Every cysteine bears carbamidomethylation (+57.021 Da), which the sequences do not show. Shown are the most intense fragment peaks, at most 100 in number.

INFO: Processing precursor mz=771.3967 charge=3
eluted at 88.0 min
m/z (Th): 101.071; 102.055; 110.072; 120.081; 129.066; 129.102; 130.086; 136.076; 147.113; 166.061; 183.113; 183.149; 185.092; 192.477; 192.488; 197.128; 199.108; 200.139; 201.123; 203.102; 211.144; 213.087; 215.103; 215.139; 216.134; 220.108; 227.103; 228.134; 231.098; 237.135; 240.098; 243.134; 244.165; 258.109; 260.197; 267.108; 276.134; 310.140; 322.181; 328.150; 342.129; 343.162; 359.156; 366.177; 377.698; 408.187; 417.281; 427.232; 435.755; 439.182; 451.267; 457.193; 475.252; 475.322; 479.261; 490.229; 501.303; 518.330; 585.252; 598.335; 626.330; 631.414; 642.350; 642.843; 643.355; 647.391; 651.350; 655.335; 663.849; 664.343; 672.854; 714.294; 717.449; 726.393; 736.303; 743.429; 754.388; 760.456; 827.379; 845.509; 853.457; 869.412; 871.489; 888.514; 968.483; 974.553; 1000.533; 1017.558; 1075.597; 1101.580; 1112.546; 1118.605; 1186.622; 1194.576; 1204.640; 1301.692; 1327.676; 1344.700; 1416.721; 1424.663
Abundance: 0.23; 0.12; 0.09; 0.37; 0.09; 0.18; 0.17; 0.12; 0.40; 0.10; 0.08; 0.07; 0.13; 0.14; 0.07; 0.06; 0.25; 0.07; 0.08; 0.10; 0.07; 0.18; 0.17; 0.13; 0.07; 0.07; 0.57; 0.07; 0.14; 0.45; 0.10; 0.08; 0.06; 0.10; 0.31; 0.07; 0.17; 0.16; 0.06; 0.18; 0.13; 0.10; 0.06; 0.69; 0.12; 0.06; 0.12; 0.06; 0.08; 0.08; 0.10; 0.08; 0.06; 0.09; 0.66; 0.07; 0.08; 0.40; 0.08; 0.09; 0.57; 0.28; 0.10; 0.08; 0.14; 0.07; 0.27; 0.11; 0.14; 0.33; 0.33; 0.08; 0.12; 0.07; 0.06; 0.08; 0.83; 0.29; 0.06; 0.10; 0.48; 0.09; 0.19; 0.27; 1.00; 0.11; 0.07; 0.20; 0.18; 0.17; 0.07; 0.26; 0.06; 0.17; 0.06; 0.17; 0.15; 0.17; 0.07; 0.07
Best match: VHEIFQVDPETEQEITR(+0.98)LK
Assignment confidence: 0.99
Modified residues: citrullination on R17; Theoretical neutral mass: 2311.1696 Da; Precursor error: -0.6 ppm; Explained intensity: 81%; Bond coverage: 16 of 18; Source protein: Envoplakin (EVPL, Q92817); Residues: 1196-1214; Protein's organism: Homo sapiens; Order not fixed by the main ion series: V1-H2, P9-E10
Fragment ions: 101.07 imm Q | 102.06 imm E | 110.07 imm H | 120.08 imm F | 129.10 y1-H2O | 130.09 y1-NH3 | 147.11 y1 | 185.09 int(DP-CO) | 197.13 int(IT-H2O) | 199.11 int(PE-CO) | 200.14 int(QV-CO) | 203.10 int(ET-CO) | 213.09 int(DP) | 215.10 int(VD) | 215.14 int(IT) | 227.10 int(PE) | 228.13 int(QV) | 231.10 int(ET) | 237.14 b2 | 240.10 int(EQ-H2O) | 243.13 int(EI) | 258.11 int(EQ) | 260.20 y2 | 267.11 int(HE) | 276.13 int(FQ) | 310.14 int(PET-H2O) | 328.15 int(PET) | 342.13 int(DPE) | 343.16 int(QVD) | 359.16 int(TEQ) | 366.18 b3 | 377.70 b6++ | 417.28 y3 | 427.23 b7++ | 435.76 y7-H2O++ | 451.27 a4 | 457.19 int(PETE) | 479.26 b4 | 490.23 int(FQVD) | 501.30 y4-NH3 | 518.33 y4 | 585.25 int(PETEQ) | 598.34 a5 | 626.33 b5 | 631.41 y5 | 663.85 y11-H2O++ | 664.34 y11-NH3++ | 672.85 y11++ | 714.29 int(PETEQE) | 726.39 a6 | 743.43 y6-NH3 | 754.39 b6 | 760.46 y6 | 853.46 b7 | 871.49 y7-NH3 | 888.51 y7 | 968.48 b8 | 1000.53 y8-NH3 | 1017.56 y8 | 1101.58 y9-NH3 | 1118.61 y9 | 1194.58 b10 | 1327.68 y11-NH3 | 1344.70 y11 | 1424.66 b12

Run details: This sample is of Homo sapiens origin. Conditions of this sample: material: saliva; clinical group: healthy; fraction: 7. enzyme=trypsin. Fragmentation mode: HCD.